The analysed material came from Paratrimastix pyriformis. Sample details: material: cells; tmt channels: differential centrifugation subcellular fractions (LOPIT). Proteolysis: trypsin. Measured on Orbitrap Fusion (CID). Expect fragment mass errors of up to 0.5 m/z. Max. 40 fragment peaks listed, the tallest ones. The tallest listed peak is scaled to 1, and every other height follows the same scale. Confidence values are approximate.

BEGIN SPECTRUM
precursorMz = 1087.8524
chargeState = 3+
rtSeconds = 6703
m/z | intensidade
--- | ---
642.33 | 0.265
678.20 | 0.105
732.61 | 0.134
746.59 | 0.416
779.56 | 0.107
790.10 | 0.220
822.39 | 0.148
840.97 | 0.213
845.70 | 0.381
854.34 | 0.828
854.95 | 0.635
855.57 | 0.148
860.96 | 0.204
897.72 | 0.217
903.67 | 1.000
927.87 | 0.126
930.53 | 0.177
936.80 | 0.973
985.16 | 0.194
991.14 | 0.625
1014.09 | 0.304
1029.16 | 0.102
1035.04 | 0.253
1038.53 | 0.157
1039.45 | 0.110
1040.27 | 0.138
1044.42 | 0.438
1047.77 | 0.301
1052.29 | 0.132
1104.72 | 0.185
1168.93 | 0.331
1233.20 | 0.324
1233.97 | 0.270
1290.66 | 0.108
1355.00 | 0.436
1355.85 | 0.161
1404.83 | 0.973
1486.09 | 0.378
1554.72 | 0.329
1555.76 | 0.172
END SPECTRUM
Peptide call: (+229.16)-VIMNRPTIEAHSEPC(+57.02)EIEENEVYC(+57.02)L [0.90]
Modifications: a TMT 6/10/11-plex tag on the N-terminus, carbamidomethylation on C15 and carbamidomethylation on C24 | Elemental formula: C136[13C]4H222N35[15N]O47S3 | Monoisotopic mass: 3260.5355 Da | Mass error: -0.0 ppm | Intensity explained: 49% | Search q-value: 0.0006 | Protein: ERBB-3 BINDING PROTEIN 1 (PAPYR_8289, A0ABQ8UAZ9) | Taxon: Paratrimastix pyriformis | Neutral mass: 3260.535 Da | Specificity: one end was not made by the enzyme | Order not shown by the fragments: V1-A10, P14-E16, I17-E19, N20-V22
Identified fragments: 678.20: b10^2; 746.59: b11^2; 779.56: y6-H2O or b18^3; 790.10: b12^2; 845.70: b13-H2O^2; 854.95: b13^2; 936.80: b22^3; 991.14: b23^3; 1044.42: b24^3; 1047.77: b16^2; 1168.93: b18^2 or y9; 1233.20: b19^2; 1355.00: b10 or b21^2; 1486.09: b23^2; 1554.72: y12; 1555.76: y12 iso1